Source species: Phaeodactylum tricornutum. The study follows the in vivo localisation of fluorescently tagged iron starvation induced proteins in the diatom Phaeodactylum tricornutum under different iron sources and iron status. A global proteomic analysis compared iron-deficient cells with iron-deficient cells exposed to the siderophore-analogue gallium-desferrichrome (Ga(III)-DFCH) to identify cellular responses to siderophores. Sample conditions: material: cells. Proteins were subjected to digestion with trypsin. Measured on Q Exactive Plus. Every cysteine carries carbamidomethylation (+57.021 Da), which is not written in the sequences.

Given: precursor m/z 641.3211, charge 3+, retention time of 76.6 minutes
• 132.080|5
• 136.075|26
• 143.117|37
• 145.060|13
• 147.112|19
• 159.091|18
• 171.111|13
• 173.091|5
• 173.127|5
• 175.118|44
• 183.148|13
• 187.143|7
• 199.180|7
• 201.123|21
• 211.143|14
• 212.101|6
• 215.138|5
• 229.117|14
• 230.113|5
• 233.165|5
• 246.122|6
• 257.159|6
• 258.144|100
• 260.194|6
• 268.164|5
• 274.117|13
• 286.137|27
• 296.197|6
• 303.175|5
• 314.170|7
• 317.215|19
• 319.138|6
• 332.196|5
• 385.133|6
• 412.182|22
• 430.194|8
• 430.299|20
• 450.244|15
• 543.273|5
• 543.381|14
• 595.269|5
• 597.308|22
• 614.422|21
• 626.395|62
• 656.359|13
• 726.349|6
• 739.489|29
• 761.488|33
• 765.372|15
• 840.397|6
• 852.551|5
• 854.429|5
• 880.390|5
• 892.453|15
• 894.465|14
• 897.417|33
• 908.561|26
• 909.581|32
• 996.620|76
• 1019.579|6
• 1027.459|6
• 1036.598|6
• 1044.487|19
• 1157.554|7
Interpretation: GIGPDDPIIFGNEFFQR (firm, 99%)
Modified residues: none
Error: +2.3 ppm
Protein's organism: Phaeodactylum tricornutum
Observed mass: 1920.941 Da
Order not shown by the fragments: G1-I2, G3-I8
What each peak is:
175.12  y1 +R
303.18  y2 +Q
450.24  y3 +F
597.31  y4 +F
726.35  y5 +E
840.40  y6 +N
897.42  y7 +G
1044.49  y8 +F
1157.55  y9 +I
171.11  b2 +GI
765.37  b8
412.18  y6-NH3++
880.39  y7-NH3
1027.46  y8-NH3
143.12  a2
268.16  internal-IGP
319.14  internal-FGN
385.13  internal-GPDD